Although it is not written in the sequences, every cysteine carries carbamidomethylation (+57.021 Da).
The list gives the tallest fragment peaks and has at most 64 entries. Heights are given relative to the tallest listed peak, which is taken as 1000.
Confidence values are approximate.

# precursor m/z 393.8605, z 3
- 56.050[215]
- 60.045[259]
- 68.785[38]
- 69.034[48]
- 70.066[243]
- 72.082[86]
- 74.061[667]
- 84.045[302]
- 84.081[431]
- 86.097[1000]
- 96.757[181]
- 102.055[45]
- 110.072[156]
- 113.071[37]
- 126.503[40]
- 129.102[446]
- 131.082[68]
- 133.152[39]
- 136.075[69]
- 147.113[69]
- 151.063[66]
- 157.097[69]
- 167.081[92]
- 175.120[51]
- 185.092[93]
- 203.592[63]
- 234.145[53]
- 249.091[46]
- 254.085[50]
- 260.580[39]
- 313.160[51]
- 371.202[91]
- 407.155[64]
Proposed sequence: TM[+15.9949]GTLSTTHSK
Conf.: 95%
Calculated monoisotopic mass: 1178.5601 Da; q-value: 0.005
Assignments:
immonium S 60.05
y1++ 74.06
immonium K-NH3 84.08
immonium L/I 86.10
immonium H 110.07
y1-H2O 129.10
y1 147.11
b2-CH4SO 185.09
y2 234.15
b2 249.09
y3 371.20
b4 407.16

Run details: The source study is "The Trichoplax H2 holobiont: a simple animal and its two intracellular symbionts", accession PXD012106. The sample was obtained from Trichoplax sp. H2. Experimental condition: material: whole animals. Cleaved with trypsin. Instrument and fragmentation method: Q Exactive, HCD.